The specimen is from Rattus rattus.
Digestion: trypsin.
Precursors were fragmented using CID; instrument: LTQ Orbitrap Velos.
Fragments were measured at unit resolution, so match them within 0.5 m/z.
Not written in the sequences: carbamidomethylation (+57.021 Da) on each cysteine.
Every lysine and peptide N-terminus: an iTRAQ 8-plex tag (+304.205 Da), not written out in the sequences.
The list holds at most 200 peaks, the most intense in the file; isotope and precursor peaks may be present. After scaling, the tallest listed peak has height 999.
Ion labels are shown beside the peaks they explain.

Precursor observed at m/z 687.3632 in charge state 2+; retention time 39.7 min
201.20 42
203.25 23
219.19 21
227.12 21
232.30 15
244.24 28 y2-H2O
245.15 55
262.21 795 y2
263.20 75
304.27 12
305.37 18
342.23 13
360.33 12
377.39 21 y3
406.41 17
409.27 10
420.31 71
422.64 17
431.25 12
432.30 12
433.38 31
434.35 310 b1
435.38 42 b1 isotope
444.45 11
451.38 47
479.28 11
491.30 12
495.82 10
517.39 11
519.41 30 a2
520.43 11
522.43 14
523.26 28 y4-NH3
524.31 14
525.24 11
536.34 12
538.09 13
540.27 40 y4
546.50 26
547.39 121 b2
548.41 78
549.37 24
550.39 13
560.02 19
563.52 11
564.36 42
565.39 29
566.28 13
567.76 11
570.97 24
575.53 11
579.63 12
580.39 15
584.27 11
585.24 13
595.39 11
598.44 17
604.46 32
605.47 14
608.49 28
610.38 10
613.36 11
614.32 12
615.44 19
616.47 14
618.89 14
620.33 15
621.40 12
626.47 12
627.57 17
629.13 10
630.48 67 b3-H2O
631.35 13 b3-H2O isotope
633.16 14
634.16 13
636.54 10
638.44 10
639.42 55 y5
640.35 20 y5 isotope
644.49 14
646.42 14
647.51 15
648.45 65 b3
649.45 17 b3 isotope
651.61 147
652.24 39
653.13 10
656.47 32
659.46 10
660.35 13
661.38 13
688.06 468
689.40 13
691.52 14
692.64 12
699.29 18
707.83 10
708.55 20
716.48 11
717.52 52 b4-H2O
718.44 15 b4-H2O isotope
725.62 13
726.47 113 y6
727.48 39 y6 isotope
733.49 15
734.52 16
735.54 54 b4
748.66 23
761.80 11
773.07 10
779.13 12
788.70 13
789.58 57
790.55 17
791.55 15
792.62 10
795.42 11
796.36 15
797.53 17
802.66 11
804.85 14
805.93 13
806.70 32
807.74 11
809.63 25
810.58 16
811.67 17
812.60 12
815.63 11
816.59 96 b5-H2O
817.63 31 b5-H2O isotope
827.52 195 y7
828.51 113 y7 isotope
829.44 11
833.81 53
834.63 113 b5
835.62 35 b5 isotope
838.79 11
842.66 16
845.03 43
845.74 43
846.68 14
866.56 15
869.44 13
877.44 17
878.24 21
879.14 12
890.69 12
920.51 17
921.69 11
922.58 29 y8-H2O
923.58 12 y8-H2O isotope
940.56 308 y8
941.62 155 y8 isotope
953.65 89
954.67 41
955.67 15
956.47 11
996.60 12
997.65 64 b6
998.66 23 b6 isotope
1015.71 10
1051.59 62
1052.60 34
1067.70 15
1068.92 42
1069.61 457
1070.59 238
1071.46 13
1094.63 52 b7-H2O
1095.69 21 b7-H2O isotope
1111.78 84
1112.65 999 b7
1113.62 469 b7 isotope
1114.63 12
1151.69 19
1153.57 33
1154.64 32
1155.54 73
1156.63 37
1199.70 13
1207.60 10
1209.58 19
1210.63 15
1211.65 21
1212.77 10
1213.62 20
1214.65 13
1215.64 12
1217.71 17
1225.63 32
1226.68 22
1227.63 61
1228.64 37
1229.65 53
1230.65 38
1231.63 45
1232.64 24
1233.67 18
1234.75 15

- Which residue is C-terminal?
  That is arginine (R).

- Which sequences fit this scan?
  ELTSVYDSR
Est. probability: 99%

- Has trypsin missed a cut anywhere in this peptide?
  Missed cleavages: none.

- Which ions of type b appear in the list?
  b1, b2, b3, b4, b5, b6 and b7.

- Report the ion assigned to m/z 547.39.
  What appears at m/z 547.39 is b2, namely the first 2 residues (EL), charge 1+.

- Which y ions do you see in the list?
  y2, y3, y4, y5, y6, y7 and y8.